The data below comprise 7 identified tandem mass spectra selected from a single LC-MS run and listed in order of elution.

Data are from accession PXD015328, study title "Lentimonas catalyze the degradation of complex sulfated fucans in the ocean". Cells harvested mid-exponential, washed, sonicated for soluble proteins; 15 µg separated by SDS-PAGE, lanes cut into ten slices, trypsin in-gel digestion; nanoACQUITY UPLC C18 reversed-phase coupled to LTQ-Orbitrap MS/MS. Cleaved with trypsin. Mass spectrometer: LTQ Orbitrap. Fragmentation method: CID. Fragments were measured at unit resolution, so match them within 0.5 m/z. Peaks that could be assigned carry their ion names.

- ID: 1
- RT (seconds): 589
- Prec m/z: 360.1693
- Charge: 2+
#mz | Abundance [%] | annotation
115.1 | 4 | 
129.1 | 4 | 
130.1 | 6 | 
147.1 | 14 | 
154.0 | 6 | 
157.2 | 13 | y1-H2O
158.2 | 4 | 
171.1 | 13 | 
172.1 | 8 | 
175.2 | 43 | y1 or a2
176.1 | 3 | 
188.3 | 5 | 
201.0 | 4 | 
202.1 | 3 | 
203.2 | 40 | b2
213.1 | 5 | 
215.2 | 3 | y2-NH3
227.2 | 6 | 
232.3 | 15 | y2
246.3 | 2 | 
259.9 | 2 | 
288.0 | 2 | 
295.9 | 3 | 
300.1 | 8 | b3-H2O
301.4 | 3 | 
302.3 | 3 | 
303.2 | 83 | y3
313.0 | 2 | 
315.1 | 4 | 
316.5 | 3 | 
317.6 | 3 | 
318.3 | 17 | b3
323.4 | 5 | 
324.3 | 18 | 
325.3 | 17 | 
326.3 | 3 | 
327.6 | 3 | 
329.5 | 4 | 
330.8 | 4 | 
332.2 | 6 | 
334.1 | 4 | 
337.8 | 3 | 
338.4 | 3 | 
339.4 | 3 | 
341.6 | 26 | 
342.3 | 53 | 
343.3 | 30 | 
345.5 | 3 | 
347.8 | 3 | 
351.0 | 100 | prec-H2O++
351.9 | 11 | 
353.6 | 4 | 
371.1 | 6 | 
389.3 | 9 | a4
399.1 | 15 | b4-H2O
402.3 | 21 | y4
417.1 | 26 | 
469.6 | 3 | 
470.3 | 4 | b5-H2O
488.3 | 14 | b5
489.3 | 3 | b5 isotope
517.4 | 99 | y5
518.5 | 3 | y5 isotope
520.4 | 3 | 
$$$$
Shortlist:
  SDDVAGR 0.99
Molecular formula: C27H46N10O13 | Share of listed intensity explained: 58%

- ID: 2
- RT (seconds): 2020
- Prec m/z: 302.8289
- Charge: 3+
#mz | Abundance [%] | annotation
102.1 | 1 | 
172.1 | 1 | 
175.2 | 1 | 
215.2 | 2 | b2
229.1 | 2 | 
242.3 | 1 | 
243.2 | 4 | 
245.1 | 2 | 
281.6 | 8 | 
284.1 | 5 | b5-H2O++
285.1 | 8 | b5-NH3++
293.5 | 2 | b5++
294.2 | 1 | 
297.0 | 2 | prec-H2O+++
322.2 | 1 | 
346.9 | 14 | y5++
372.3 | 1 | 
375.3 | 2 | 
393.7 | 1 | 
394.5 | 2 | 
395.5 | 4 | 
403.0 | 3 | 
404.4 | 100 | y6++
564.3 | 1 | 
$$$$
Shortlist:
  VDKLEM[+15.9949]R 0.99
Molecular formula: C37H67N11O13S | Share of listed intensity explained: 79%

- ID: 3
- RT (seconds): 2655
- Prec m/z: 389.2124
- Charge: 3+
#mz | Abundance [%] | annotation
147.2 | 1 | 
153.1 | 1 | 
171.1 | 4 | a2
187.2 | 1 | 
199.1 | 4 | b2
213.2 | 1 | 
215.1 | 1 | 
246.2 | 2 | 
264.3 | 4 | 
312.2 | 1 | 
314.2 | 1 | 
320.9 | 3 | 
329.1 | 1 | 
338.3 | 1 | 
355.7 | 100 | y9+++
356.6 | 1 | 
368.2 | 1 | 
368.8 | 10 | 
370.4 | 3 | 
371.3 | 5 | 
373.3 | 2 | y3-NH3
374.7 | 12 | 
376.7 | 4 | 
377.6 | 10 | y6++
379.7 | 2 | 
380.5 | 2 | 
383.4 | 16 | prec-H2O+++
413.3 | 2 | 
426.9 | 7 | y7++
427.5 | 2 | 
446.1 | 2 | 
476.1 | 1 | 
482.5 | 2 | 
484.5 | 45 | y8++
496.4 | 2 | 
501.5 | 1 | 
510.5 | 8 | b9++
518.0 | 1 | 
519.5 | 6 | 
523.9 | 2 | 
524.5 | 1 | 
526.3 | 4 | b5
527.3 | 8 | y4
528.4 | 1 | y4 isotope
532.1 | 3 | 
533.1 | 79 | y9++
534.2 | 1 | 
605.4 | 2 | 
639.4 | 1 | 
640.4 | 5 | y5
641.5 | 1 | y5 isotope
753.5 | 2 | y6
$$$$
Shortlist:
  TPDVIIHNEK 0.99
Molecular formula: C51H84N14O17 | Share of listed intensity explained: 77%

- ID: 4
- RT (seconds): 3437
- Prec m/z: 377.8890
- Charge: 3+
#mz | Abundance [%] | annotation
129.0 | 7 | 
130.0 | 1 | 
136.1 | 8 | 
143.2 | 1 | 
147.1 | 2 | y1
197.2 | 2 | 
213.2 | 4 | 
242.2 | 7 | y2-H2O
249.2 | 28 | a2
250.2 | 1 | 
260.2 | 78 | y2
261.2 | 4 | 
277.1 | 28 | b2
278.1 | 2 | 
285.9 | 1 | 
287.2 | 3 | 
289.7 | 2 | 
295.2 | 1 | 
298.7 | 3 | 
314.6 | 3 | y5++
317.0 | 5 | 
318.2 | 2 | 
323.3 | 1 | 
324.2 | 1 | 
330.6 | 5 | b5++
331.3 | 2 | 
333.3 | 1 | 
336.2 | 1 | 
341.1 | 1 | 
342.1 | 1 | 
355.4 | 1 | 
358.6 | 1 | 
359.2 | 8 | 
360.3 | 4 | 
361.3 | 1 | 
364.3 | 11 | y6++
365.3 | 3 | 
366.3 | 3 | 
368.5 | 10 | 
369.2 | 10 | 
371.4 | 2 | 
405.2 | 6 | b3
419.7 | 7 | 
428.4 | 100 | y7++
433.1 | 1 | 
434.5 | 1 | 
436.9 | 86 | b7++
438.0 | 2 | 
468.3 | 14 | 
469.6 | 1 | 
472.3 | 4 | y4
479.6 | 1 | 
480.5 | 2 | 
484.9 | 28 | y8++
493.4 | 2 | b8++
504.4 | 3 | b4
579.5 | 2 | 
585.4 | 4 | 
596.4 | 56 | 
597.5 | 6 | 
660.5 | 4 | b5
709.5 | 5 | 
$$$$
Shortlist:
  YLQVRPDLK 0.99
Molecular formula: C52H86N14O14 | Share of listed intensity explained: 66%

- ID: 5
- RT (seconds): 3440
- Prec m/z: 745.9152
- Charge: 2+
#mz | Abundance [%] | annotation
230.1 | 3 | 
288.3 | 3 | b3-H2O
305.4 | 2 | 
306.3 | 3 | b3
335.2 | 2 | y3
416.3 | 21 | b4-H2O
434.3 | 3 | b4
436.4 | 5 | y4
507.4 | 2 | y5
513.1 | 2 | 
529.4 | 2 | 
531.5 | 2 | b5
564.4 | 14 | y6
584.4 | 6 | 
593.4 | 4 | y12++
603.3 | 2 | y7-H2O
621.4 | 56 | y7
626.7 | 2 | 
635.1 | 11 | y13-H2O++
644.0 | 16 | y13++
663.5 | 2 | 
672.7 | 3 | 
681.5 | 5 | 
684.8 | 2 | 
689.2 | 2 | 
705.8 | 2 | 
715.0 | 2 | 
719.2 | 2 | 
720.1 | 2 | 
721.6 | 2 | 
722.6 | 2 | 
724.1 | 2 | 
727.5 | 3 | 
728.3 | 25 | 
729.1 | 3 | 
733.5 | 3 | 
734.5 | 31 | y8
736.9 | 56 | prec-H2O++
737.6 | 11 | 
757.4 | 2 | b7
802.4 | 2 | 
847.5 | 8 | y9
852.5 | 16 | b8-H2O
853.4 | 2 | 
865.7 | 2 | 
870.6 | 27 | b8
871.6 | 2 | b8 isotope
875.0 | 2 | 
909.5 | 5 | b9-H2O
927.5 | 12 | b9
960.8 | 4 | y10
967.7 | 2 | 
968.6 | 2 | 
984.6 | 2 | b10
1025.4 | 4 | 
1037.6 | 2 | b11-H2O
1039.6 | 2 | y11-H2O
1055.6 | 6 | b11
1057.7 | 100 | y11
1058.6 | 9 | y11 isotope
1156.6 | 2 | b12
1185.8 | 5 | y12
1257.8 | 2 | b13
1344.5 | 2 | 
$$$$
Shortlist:
  GFTQPLLIGGATTSK 0.99
Molecular formula: C67H111N17O21 | Share of listed intensity explained: 80%

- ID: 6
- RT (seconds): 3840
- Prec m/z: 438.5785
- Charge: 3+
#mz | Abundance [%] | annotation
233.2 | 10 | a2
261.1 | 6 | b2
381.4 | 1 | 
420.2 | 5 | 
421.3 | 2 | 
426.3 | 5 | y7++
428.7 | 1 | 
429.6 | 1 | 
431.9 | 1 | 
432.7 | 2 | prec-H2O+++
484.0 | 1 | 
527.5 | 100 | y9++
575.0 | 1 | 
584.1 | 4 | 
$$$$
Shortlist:
  FISDVQHVLQK 0.90
Molecular formula: C60H96N16O17 | Share of listed intensity explained: 87%

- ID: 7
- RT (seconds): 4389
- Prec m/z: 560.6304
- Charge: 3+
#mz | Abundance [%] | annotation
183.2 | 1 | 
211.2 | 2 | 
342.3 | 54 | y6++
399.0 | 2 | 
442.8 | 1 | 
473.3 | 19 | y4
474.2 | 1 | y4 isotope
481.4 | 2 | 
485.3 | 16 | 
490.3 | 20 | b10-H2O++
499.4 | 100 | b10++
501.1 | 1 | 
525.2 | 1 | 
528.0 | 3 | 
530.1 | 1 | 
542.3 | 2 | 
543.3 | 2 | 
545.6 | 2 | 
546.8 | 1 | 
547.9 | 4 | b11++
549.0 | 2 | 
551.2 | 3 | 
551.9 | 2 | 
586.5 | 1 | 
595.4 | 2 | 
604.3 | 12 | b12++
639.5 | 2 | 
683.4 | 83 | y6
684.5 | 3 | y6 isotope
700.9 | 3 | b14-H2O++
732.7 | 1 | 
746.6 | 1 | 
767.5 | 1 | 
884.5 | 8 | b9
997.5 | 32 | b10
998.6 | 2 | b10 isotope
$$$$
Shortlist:
  GVFHVTEGGLPIPNDK 0.90
Molecular formula: C76H118N20O23 | Share of listed intensity explained: 86%